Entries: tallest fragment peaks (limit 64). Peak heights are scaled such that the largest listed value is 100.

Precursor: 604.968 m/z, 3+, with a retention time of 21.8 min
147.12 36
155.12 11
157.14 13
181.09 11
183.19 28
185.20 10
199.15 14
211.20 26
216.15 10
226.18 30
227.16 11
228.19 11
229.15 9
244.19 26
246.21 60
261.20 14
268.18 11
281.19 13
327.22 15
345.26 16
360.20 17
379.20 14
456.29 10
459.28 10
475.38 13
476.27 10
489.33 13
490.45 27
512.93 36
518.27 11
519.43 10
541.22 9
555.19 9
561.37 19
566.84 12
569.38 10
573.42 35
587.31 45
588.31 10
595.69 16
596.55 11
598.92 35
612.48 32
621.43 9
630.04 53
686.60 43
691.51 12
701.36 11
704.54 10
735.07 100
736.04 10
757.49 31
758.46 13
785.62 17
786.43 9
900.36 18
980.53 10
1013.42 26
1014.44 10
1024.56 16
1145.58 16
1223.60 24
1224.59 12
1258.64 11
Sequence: ENTPLLNCARPDQDVK [99%]
Chemical formula: C75H125N23O27S; Monoisotopic mass: 1811.8836 Da; Bonds covered: 9 of 15; From protein: Ephrin-B2 (Efnb2, P52800); Position in protein: 97-112; Protein's organism: Mus musculus; Measured neutral mass: 1811.882 Da; Order not shown by the fragments: E1-N2, N7-R10, P11-D12, Q13-D14
Ions assigned: [(147.12, "y1"), (216.15, "a2"), (226.18, "b2-H2O"), (244.19, "b2"), (246.21, "y2"), (327.22, "b3-H2O"), (345.26, "b3"), (489.33, "y4"), (490.45, "y13 3+"), (555.19, "b5"), (573.42, "y10 2+"), (587.31, "y5-NH3"), (588.31, "y5-NH3 iso1"), (598.92, "precursor-H2O 3+"), (630.04, "y11 2+"), (686.60, "y12 2+"), (701.36, "y6"), (735.07, "y13 2+"), (785.62, "y14 2+"), (1145.58, "y10"), (1258.64, "y11")]

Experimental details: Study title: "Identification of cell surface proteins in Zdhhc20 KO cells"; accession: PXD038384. The analysed material came from Mus musculus. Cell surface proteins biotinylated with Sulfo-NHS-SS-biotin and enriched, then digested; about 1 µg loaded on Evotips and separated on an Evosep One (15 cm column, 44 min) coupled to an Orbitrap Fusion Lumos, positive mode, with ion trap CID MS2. Recorded for this sample: material: pancreatic cancer cells; genotype: wild type (parental); extract: cell surface biotinylation enrichment. Proteins were subjected to digestion with trypsin. Run on Orbitrap Fusion Lumos, fragmented with HCD. Fragment m/z values are accurate only to about 0.5.